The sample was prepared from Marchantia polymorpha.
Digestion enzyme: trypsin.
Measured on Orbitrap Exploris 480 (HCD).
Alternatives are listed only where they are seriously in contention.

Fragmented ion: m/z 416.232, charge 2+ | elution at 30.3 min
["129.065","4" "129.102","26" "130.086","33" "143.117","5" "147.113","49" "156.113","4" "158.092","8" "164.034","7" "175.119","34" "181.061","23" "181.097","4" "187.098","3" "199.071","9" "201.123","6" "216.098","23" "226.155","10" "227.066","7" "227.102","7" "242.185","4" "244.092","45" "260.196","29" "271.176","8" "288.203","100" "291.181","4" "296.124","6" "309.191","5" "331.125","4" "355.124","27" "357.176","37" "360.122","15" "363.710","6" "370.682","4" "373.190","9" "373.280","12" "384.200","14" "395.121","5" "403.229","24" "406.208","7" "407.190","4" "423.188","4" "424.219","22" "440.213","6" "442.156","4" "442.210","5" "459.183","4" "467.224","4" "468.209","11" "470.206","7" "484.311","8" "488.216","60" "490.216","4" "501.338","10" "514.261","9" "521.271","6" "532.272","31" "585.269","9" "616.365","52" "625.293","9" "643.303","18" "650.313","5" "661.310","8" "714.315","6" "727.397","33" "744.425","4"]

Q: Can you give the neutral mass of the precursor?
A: That works out to 830.449 Da: (m/z − 1.00728) × 2.

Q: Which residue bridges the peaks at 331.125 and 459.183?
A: Difference 128.058, in line with glutamine (Q) (residue mass 128.059).

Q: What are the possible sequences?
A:
1. SQDQLIK | very high, 99%

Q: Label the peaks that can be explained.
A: 147.113 (y1) | 260.196 (y2) | 373.280 (y3) | 501.338 (y4) | 616.365 (y5) | 744.425 (y6) | 216.098 (b2) | 331.125 (b3) | 459.183 (b4) | 129.102 (y1-H2O) | 130.086 (y1-NH3) | 242.185 (y2-H2O) | 484.311 (y4-NH3) | 727.397 (y6-NH3) | 363.710 (y6-H2O^2) | 199.071 (b2-NH3) | 442.156 (b4-NH3) | 357.176 (internal-DQL)
Probably mixed in: KPM[Oxidation]DPEEDLR [z=3] - 175.119 (y1) | 226.155 (b2) | 288.203 (y2) | 373.190 (b3) | 403.229 (y3) | 488.216 (b4) | 532.272 (y4) | 585.269 (b5) | 661.310 (y5) | 714.315 (b6)